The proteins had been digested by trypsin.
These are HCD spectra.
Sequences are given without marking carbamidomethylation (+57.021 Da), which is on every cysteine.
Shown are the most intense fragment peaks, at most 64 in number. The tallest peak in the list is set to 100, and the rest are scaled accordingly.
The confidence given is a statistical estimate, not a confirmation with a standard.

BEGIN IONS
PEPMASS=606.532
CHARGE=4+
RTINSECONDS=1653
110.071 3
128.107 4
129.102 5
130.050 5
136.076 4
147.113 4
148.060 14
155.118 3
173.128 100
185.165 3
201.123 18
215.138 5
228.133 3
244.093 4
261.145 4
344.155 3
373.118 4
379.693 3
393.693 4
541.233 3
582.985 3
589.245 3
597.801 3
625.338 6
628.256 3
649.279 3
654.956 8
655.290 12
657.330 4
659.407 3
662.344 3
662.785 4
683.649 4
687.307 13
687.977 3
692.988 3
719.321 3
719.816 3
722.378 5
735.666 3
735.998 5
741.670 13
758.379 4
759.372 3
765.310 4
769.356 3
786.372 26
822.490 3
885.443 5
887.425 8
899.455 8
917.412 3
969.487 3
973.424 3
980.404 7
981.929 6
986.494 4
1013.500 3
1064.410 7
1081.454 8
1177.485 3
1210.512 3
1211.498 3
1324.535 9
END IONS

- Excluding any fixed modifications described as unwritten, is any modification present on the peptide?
  None to report.

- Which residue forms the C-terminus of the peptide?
  Glutamate [E].

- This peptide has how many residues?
  Length: 21 residues.

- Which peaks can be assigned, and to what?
  148.060	y1 +E
261.145	y2 +L
628.256	y5 +HDD
765.310	y6 +H
980.404	y8 +SQ
1081.454	y9 +T
541.233	y9++
1210.512	y10 +E
1324.535	y11 +N
662.785	y11++
719.321	y12++ +I
741.670	y19+++
201.123	b2 +TV
759.372	b7
887.425	b8 +Q
986.494	b9 +V
130.050	y1-H2O
1064.410	y9-NH3
173.128	a2
228.133	int. QV
244.093	int. NE
110.071	Imm-H
719.816	y12++ isotope

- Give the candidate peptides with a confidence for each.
  TVETRDGQVINETSQHHDDLE (confident)

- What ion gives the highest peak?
  It is a2 at m/z 173.128: the first 2 residues (TV), charge 1+, minus CO.